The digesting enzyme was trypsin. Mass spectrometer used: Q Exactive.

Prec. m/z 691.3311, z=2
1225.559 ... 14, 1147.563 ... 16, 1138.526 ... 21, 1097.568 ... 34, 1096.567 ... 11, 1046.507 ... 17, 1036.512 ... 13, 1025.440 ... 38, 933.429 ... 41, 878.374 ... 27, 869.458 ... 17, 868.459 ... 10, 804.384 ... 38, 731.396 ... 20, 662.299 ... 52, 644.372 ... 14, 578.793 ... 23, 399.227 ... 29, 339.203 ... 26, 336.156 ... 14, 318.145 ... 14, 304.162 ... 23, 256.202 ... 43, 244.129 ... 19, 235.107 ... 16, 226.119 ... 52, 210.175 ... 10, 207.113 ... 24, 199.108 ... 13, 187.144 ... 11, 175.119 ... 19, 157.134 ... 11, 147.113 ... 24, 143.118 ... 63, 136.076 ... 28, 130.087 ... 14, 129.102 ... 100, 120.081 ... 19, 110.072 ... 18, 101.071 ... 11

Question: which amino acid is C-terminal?
It is arginine (R).

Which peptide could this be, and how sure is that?
AYTLELNASDER
How sure: 99%

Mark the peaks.
y8+ 933.429, y7+ 804.384, imm. Y 136.076, a2+ 207.113, y2+ 304.162, y1+ 175.119, y9+ 1046.507, b2+ 235.107, y10+ 1147.563, b3+ 336.156, b3-H2O+ 318.145

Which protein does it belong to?
Putative replication factor C subunit 4 (TGGT1_210960, S7UKN7), residues 96 to 107.

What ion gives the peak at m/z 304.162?
At m/z 304.162 the ion is y2+, which denotes the last 2 residues (ER), charge 1+.

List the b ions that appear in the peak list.
b2 and b3.